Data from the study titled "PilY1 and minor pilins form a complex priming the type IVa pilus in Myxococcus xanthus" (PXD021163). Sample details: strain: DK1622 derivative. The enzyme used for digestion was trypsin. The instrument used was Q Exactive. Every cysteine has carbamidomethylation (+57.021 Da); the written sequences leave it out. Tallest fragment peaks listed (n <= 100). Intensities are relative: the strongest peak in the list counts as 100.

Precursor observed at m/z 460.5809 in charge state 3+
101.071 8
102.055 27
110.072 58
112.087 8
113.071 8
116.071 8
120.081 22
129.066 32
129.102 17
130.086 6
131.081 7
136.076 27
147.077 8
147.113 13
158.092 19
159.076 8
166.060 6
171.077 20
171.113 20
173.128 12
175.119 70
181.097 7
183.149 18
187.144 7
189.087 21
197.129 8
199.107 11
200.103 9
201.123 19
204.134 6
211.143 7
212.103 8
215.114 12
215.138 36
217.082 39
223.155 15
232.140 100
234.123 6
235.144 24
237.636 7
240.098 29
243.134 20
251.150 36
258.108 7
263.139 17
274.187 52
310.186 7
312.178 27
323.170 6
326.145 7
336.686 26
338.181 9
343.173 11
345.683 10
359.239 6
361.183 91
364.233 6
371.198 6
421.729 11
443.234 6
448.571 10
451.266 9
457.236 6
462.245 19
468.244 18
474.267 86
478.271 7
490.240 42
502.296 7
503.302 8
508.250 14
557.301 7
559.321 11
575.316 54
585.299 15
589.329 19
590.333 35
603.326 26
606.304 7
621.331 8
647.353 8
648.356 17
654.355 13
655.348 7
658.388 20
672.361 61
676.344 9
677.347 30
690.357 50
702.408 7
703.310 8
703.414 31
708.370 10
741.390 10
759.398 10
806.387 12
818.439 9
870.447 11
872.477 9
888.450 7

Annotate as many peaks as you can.
y1 at 175.119, y2 at 232.140, y3 at 361.183, y3²⁺ at 181.097, y4 at 474.267, y4²⁺ at 237.636, y5 at 575.316, y6 at 672.361, y6²⁺ at 336.686, y7 at 759.398, y8 at 872.477, b2 at 258.108, b3 at 371.198, b4 at 508.250, b5 at 621.331, b6 at 708.370, y1-NH3 at 158.092, y2-NH3 at 215.114, y3-H2O at 343.173, y4-NH3 at 457.236, y5-H2O at 557.301, y6-H2O at 654.355, y6-NH3 at 655.348, y7-H2O at 741.390, b2-H2O at 240.098, b4-H2O at 490.240, b5-H2O at 603.326, b6-H2O at 690.357, b6-H2O²⁺ at 345.683, b8-H2O at 888.450, a1 at 102.055, int(PT-CO) at 171.113, int(LS-CO) at 173.128, int(TL-CO) at 187.144, int(TL-H2O) at 197.129, int(PT) at 199.107, int(LS) at 201.123, int(TL) at 215.138, int(LH-CO) at 223.155, int(LE) at 243.134, int(LH) at 251.150, int(HLS) at 338.181, int(LHL) at 364.233, int(LHLS) at 451.266, imm. Q at 101.071, imm. H at 110.072, imm. R-NH3 at 112.087

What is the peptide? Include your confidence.
EQLHLSPTLEGR (confidence 99%)

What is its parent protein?
FHA domain-containing protein (MXAN_0883, Q1DDX9), residues 154 to 165.

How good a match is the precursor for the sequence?
+0.3 ppm, based on a calculated m/z of 460.5808.